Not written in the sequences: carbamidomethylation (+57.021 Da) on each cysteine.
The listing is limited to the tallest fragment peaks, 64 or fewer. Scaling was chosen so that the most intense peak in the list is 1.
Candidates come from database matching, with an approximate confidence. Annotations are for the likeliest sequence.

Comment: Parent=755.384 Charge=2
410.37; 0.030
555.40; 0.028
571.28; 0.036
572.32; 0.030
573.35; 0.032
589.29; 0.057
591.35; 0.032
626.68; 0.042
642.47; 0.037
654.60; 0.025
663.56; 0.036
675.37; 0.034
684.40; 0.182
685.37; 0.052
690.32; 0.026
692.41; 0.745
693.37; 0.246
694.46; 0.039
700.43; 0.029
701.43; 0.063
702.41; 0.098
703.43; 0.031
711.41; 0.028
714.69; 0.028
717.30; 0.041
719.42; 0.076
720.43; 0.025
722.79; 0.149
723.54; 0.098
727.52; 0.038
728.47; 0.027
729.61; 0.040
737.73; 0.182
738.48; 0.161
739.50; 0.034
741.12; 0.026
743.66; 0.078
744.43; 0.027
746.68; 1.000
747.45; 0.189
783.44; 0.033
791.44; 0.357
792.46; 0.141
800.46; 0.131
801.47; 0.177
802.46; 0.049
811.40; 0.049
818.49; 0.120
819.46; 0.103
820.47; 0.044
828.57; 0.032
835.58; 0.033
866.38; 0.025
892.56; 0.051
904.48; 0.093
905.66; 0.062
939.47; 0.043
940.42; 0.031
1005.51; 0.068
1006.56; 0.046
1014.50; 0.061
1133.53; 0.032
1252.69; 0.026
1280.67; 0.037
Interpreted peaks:
m/z 692.41: y(6)
m/z 791.44: y(7) +V
m/z 904.48: y(8) +I
m/z 1005.51: y(9) +T
m/z 1280.67: y(11) +FQ
m/z 719.42: b(6)
m/z 818.49: b(7) +V
m/z 675.37: y(6)-NH3
m/z 589.29: b(5)-NH3
m/z 701.43: b(6)-H2O
m/z 702.41: b(6)-NH3
m/z 800.46: b(7)-H2O
m/z 801.47: b(7)-NH3
m/z 746.68: p-H2O 2+
m/z 693.37: y(6) iso1
m/z 703.43: b(6)-NH3 iso1
m/z 720.43: b(6) iso1
m/z 792.46: y(7) iso1
m/z 802.46: b(7)-NH3 iso1
m/z 905.66: y(8) iso1
m/z 1006.56: y(9) iso1
Peptide: QTFQTIVPNNYGK 90%
Molecular formula: C68H104N18O21; Intensity explained: 61%; Cleavages seen: 5 of 12; Stretches of unproven order: Q1-T2, F3-Q4, P8-K13

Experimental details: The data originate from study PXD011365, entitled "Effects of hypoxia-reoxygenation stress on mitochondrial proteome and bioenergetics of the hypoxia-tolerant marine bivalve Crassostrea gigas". Sample species: Magallana gigas. Recorded for this sample: material: gill mitochondria; extract: phosphoprotein-enriched mitochondrial proteins. Peptides were produced with trypsin as the protease. Low-resolution MS/MS; allow 0.5 m/z on fragment masses.